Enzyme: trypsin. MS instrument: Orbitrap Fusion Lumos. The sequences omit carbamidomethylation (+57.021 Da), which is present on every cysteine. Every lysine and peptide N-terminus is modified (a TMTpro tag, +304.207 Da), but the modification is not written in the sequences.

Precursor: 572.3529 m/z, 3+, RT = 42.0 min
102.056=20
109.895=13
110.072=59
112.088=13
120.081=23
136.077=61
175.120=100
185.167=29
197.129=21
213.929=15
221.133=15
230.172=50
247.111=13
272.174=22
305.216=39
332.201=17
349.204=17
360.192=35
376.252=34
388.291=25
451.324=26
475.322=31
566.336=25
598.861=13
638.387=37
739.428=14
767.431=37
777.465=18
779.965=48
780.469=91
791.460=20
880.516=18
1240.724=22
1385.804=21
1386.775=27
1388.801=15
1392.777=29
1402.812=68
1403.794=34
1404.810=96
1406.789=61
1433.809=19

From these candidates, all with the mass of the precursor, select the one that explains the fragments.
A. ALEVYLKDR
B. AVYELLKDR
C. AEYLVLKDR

AVYELLKDR, choice B.

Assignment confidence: firm, 99%
Marked peaks:
175.12 → y1
1240.72 → y7
376.25 → b1
475.32 → b2
638.39 → b3
767.43 → b4
880.52 → b5
102.06 → Imm-E
112.09 → Imm-R-NH3
136.08 → Imm-Y
305.22 → intact tag